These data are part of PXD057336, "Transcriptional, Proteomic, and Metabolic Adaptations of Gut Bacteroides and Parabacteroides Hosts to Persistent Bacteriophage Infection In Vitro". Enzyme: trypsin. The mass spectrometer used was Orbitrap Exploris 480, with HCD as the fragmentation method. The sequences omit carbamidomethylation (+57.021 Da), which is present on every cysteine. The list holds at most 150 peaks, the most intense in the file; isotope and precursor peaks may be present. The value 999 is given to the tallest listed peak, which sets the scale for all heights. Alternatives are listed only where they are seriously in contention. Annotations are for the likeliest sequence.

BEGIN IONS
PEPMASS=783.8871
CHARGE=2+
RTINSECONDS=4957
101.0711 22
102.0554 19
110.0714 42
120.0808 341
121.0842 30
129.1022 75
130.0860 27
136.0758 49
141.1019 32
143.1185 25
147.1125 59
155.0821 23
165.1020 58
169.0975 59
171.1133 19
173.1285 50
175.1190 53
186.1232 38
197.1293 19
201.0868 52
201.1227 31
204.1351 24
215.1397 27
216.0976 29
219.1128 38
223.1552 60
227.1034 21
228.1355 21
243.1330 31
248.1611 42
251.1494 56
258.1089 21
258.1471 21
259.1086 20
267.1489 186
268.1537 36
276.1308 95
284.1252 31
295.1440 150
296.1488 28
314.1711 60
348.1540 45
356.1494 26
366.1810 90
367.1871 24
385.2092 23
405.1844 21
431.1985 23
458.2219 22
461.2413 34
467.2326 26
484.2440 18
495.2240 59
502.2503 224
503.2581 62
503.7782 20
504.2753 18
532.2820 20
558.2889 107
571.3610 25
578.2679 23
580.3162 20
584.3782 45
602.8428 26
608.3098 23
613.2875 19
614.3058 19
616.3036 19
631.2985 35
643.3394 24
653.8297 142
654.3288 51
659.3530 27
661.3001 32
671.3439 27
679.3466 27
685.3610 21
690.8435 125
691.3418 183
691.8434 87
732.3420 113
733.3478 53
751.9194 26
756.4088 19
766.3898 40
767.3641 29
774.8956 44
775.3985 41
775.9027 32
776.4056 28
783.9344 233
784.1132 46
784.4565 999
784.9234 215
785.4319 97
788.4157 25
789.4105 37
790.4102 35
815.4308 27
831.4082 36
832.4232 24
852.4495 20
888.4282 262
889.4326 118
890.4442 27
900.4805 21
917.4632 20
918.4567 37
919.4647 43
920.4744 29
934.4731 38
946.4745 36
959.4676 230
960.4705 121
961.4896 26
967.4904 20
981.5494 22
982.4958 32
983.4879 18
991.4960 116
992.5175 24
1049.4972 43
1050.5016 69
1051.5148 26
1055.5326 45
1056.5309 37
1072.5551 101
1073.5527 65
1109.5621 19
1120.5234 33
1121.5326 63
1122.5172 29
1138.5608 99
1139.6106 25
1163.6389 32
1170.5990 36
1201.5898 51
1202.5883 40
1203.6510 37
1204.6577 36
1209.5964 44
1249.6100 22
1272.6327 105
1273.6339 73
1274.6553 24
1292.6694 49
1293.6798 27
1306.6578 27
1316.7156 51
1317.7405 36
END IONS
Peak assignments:
147.1125 → y1
502.2503 → y4
631.2985 → y5
732.3420 → y6
831.4082 → y7
888.4282 → y8
959.4676 → y9
1072.5551 → y10
1201.5898 → y11
1272.6327 → y12
295.1440 → b2
366.1810 → b3
495.2240 → b4
608.3098 → b5
679.3466 → b6
129.1022 → y1-H2O
130.0860 → y1-NH3
258.1471 → y2-H2O
484.2440 → y4-H2O
613.2875 → y5-H2O
1055.5326 → y10-NH3
267.1489 → a2
580.3162 → a5
228.1355 → int. AGV
314.1711 → int. AEL
348.1540 → int. FAE
385.2092 → int. AELA
461.2413 → int. FAEL
102.0554 → imm(E)
120.0808 → imm(F)
121.0842 → imm(F) iso1
268.1537 → a2 iso1
296.1488 → b2 iso1
367.1871 → b3 iso1
503.2581 → y4 iso1
733.3478 → y6 iso1
889.4326 → y8 iso1
960.4705 → y9 iso1
1056.5309 → y10-NH3 iso1
1073.5527 → y10 iso1
1202.5883 → y11 iso1
1273.6339 → y12 iso1
Peptide call: FFAELAGVTEPEEK (confident)
Theoretical neutral mass: 1565.7613 Da